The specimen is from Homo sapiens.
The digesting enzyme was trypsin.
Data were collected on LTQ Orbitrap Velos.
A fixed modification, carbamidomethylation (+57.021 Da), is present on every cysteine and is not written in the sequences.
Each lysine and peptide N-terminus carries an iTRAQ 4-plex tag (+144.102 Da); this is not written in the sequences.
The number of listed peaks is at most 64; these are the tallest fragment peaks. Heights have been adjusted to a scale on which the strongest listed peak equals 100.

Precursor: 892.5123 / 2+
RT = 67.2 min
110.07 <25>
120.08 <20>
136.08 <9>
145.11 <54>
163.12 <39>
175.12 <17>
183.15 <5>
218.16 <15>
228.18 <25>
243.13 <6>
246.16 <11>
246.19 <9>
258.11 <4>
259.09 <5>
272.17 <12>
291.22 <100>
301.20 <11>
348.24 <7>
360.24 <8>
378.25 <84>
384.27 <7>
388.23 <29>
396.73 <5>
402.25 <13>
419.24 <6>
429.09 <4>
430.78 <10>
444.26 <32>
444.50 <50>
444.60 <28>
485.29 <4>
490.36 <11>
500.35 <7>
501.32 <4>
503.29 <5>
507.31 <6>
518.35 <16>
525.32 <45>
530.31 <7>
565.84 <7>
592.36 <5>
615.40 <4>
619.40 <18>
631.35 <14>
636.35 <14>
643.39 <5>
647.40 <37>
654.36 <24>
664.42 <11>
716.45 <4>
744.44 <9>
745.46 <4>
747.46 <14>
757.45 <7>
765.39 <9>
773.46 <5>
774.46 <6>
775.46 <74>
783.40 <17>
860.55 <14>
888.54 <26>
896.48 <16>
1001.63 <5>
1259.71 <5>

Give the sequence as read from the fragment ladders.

At charge 2+, a precursor m/z of 892.5123 gives a neutral mass of 1783.010 Da.

y series from the C-terminal end, starting value H2O + H+ (19.018):
y1 291.22: +272.20 = K(+144.10)
y2 378.25: +87.03 = S
y3 525.32: +147.07 = F
y4 654.36: +129.04 = E
y5 783.40: +129.04 = E
y6 896.48: +113.08 = L/I
Step from the last y ion to MH+: 887.54 = a gap (residues unknown)

The b ladder begins at 1.007 (a proton) and is read from the N-terminus:
b1 246.16: +245.15 = T with the terminal +144.10
b2 518.35: +272.19 = K(+144.10)
b3 647.40: +129.05 = E
b4 775.46: +128.06 = Q
b5 888.54: +113.08 = L/I
b6 1001.63: +113.09 = L/I
b8 1259.71: +258.08 = tentatively E + E
MH+ minus water minus the last b ion: 506.30 = a gap (residues unknown)

Record: peptide TKEQILEEFSK, matched; mass 1783.009 Da, calculated. The ladders do not distinguish L from I.

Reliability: 0.99
Peak labels:
  291.22 y1
  378.25 y2
  525.32 y3
  654.36 y4
  783.40 y5
  896.48 y6
  246.16 b1
  518.35 b2
  647.40 b3
  775.46 b4
  888.54 b5
  1001.63 b6
  501.32 b6++
  565.84 b7++
  1259.71 b8
  360.24 y2-H2O
  507.31 y3-H2O
  636.35 y4-H2O
  765.39 y5-H2O
  500.35 b2-H2O
  757.45 b4-H2O
  218.16 a1
  490.36 a2
  619.40 a3
  747.46 a4
  860.55 a5
  243.13 LE internal
  258.11 EQ internal
  259.09 EE internal
  402.25 KE internal
  530.31 KEQ internal
  643.39 KEQI internal
  120.08 immonium F
  145.11 tag ion